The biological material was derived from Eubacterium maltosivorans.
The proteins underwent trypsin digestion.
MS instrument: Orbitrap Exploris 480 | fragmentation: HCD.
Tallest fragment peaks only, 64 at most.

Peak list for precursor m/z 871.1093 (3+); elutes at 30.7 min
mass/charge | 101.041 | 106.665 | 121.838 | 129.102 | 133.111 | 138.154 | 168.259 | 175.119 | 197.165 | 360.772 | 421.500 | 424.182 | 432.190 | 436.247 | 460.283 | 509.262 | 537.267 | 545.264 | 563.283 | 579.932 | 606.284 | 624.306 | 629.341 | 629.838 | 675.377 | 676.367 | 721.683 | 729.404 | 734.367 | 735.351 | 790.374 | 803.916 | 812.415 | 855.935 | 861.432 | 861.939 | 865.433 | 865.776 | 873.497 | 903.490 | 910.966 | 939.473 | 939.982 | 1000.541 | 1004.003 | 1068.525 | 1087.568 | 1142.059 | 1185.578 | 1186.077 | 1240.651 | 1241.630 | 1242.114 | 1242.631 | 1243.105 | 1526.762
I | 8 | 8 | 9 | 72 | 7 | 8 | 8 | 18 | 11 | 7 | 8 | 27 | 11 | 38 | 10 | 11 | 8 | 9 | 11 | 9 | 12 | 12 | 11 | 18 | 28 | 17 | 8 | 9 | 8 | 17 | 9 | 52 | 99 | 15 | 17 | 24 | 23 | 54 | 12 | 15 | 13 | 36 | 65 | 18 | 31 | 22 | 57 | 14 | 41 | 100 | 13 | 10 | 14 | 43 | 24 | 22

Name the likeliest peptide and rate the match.
#1 KLSFEEGVDSYVPYAGPLRDNVR, near certain

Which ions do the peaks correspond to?
175.12 → y1
629.34 → y11++
803.92 → y14++
861.43 → y15++
910.97 → y16++
939.47 → y17++
1004.00 → y18++
1068.53 → y19++
1142.06 → y20++
1185.58 → y21++
1242.11 → y22++
734.37 → b6
1240.65 → y11-NH3
865.43 → precursor-NH3+++
861.94 → y15++ 13C
939.98 → y17++ 13C
1186.08 → y21++ 13C

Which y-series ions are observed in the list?
y1, y11, y14, y15, y16, y17, y18, y19, y20, y21 and y22.

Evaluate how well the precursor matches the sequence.
The expected m/z is 871.1099, making the error -0.7 ppm.

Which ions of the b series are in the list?
b6.